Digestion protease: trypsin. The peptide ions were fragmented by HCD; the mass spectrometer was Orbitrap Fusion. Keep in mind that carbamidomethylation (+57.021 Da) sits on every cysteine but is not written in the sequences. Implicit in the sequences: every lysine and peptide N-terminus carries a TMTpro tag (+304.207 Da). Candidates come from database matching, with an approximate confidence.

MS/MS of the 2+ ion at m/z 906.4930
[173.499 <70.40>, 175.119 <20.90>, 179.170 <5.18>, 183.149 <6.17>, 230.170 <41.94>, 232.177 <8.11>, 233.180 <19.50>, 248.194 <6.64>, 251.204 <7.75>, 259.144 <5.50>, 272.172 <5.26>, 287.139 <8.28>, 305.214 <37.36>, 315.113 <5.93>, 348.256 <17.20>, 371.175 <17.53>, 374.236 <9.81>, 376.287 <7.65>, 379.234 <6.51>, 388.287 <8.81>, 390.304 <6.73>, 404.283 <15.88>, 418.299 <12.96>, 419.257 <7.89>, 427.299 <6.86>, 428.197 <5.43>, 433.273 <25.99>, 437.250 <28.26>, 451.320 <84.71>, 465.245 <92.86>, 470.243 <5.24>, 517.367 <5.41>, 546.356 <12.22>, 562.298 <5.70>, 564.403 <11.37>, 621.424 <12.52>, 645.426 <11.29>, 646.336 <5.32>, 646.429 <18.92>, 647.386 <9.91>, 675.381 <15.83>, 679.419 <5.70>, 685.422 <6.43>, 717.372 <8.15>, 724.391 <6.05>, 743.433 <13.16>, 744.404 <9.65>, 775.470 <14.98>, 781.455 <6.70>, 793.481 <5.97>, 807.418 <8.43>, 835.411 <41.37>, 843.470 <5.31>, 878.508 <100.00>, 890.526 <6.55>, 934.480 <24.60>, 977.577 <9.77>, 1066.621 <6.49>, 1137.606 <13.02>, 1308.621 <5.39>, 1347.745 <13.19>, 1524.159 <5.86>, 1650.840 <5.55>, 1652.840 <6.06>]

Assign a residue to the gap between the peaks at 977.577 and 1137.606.
The gap amounts to 160.029; the matching residue is cysteine (C) with carbamidomethylation at residue mass 160.031.

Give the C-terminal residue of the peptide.
K, lysine.

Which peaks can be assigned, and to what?
451.32  y1
564.40  y2
621.42  y3
781.46  y4
878.51  y5
977.58  y6
1137.61  y7
1347.75  y9
465.25  b1
562.30  b2
675.38  b3
835.41  b4
934.48  b5
437.25  a1
647.39  a3
807.42  a4
315.11  PCG internal
371.18  PIC internal
428.20  PCGL internal
470.24  PICV internal
305.21  whole tag

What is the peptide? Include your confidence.
CPICVPCGLK (0.99)

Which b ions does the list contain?
b1, b2, b3, b4 and b5.